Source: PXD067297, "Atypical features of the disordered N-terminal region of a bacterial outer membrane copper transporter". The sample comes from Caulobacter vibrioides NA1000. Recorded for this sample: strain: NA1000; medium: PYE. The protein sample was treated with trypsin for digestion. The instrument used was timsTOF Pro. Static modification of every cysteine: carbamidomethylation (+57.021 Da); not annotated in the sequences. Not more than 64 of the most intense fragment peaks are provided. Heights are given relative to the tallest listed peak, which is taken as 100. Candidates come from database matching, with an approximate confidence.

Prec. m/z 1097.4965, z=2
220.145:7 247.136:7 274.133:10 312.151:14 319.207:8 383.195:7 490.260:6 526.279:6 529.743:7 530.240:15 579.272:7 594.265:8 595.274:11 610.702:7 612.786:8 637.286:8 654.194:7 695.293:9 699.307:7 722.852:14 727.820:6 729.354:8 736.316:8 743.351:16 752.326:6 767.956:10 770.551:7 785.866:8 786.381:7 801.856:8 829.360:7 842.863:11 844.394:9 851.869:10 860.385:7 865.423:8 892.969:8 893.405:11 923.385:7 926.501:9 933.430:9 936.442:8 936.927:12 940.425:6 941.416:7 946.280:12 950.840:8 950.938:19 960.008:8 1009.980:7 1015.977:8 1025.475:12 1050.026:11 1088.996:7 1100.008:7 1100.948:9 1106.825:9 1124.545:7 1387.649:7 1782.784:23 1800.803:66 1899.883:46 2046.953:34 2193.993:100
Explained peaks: y5+ (594.265); y8+ (923.385); b5+ (526.279); b10+ (1124.545); b13++ (743.351); b16+ (1800.803); b17+ (1899.883); b18+ (2046.953); b3-H2O+ (312.151); b16-H2O+ (1782.784); p-NH3++ (1088.996); p+ (2193.993)
First choice: ETVPVNHSPYFDVDEAVFE
How sure: low